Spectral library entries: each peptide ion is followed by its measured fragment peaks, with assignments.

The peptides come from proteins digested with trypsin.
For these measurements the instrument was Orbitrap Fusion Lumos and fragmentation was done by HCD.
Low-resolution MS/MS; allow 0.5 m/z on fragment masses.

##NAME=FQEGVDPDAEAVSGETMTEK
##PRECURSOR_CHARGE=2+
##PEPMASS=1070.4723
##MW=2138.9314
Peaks
  165.12 | 11
  258.15 | 7 <b2-H2O>
  259.14 | 8 <b2-NH3>
  276.15 | 37 <b2 or y2>
  286.14 | 5
  330.22 | 5
  369.19 | 6
  377.24 | 9 <y3 or a3>
  383.18 | 8
  397.19 | 6
  401.23 | 12
  405.22 | 13 <b3>
  413.16 | 5
  445.23 | 6 <b4-NH3>
  462.23 | 9 <b4>
  484.21 | 6
  508.34 | 7 <y4>
  511.25 | 6
  528.29 | 5
  529.27 | 5
  533.33 | 10 <a5>
  561.40 | 6 <b5>
  583.34 | 8
  595.27 | 5
  599.29 | 7
  609.33 | 14 <y5>
  610.27 | 5 <y5 iso1>
  641.31 | 5
  659.33 | 5 <b6-NH3>
  676.37 | 10 <b6>
  698.36 | 8
  732.82 | 5 <y14^2>
  795.43 | 19 <y7>
  796.38 | 5 <y7 iso1>
  870.53 | 9 <b8-H2O>
  880.39 | 5
  882.44 | 44 <y8>
  883.43 | 16 <y8 iso1>
  912.57 | 5
  924.50 | 18
  942.45 | 32 <b9-NH3>
  981.54 | 21 <y9>
  982.50 | 9 <y9 iso1>
  1026.59 | 12
  1030.61 | 7
  1034.47 | 5 <y10-H2O>
  1052.56 | 33 <y10>
  1053.57 | 12 <y10 iso1>
  1088.43 | 5 <b10>
  1181.61 | 17 <y11>
  1182.58 | 5 <y11 iso1>
  1252.64 | 19 <y12>
  1253.60 | 10 <y12 iso1>
  1367.79 | 6 <y13>
  1446.69 | 13 <y14-H2O>
  1464.74 | 100 <y14>
  1465.72 | 53 <y14 iso1>
  1579.76 | 41 <y15>
  1580.76 | 24 <y15 iso1>
  1735.83 | 10 <y17>
  1736.77 | 8 <y17 iso1>
  1846.84 | 5
  1864.95 | 9 <y18 or b18>
  1866.00 | 6
//
Confidence: 0.98